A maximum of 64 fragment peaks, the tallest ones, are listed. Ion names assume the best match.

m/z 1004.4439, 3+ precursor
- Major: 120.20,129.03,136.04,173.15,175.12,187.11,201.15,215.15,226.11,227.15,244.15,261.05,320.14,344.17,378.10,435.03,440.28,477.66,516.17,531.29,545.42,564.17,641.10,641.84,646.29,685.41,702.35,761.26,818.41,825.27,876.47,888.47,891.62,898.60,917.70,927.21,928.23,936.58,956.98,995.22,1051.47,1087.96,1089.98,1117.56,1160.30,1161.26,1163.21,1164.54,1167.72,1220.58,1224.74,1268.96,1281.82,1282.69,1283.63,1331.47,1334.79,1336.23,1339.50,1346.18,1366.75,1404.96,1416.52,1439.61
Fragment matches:
* 531.29 = y5
* 646.29 = y6 +D
* 761.26 = y7 +D
* 818.41 = y8 +G
* 917.70 = y9 +V
* 1416.52 = y14
* 927.21 = y18^2+
* 1089.98 = y20^2+ +YY
* 1224.74 = y23^2+ +LGV
* 1339.50 = y25^2+ +DD
* 187.11 = b2 +(ac)-SG
* 564.17 = b5 +FDD
* 129.03 = y1-18
* 516.17 = y15-18^3+
* 1404.96 = y26-17^2+
* 120.20 = imm(F)
* 136.04 = imm(Y)
Interpretation: (ac)-SGFDDLGVYYSDSFGGEQQVGDDGQAKK
ID confidence: 0.99
PTMs: acetylation on the N-terminus
Molecular formula: C130H187N33O50
Calculated monoisotopic mass: 3010.3105 Da
Share of listed intensity explained: 30%
Backbone bonds with an ion: 11 of 27
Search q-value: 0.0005
From protein: DNA replication licensing factor mcm5-A (mcm5-a, P55862)
Protein positions: 2-29
Species: Xenopus laevis
Stretches of unproven order: S1-G2, L6-V8, S11-F14, G15-Q19, G24-K28

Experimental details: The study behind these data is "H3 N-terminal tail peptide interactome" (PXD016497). Source species: Xenopus laevis. Conditions of this sample: material: egg extract; extract: biotinylated H3.3 N-terminal tail peptide pull-down, streptavidin beads. Proteins were digested with trypsin. MS/MS on Orbitrap Fusion, fragmentation by HCD. MS2 resolution: low (0.5 m/z tolerance).